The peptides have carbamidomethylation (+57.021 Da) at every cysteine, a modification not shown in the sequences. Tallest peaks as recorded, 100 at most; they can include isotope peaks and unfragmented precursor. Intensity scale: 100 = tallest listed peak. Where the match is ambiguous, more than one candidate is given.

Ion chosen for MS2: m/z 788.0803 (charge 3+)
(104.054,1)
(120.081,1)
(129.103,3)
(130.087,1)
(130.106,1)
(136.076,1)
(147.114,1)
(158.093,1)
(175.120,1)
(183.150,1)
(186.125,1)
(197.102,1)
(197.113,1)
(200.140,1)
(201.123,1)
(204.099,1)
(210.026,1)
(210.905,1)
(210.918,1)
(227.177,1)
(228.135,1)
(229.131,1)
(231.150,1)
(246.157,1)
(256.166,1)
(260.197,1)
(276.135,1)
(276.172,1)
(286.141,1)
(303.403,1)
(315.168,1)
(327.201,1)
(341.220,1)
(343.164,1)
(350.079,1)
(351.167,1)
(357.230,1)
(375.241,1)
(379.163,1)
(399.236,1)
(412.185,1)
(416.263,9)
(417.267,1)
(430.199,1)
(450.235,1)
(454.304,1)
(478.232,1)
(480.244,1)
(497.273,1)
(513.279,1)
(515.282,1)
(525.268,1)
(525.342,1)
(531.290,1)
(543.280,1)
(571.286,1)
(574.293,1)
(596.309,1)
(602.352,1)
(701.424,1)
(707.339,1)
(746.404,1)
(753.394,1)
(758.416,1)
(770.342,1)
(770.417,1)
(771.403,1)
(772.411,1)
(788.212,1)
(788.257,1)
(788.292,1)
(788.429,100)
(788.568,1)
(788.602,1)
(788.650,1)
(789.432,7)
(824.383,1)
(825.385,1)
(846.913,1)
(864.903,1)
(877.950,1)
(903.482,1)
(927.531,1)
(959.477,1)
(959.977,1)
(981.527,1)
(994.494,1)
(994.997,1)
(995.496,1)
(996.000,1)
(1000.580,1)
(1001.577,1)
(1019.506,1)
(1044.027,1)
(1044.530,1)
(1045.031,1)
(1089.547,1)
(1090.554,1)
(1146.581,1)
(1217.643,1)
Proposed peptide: FKVAYGHENVKADSDVNIDLK
Confidence in the match: probable
Chemical formula: C105H164N28O34
Calculated monoisotopic mass: 2361.1965 Da
Error: +9.6 ppm
Explained intensity: 7%
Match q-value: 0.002
Source protein: Voltage-dependent anion-selective channel (porin, Q94920)
Organism: Drosophila melanogaster
Neutral mass: 2361.219 Da
Order not fixed by the main ion series: F1-K2, A4-V10, A12-D13, S14-D15, N17-I18
Fragment ions: y1 at 147.114, y2 at 260.197, y5 at 602.352, y6 at 701.424, y8 at 903.482, y10 at 1089.547, y11 at 1217.643, y19(2+) at 1044.027, b2 at 276.172, b3 at 375.241, b18(2+) at 994.494, y1-18 at 129.103, y1-17 at 130.087, y14-18(2+) at 771.403, b3-18 at 357.230, F immonium at 120.081, Y immonium at 136.076, y1-18 isotope at 130.106, b18(2+) isotope at 994.997, b18(2+) 2nd isotope at 995.496, b18(2+) 3rd isotope at 996.000, y19(2+) isotope at 1044.530, y19(2+) 2nd isotope at 1045.031, y10 isotope at 1090.554

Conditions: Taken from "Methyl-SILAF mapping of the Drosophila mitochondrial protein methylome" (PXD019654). Source organism: Drosophila melanogaster. The peptides result from digestion with trypsin. Fragmentation type: HCD.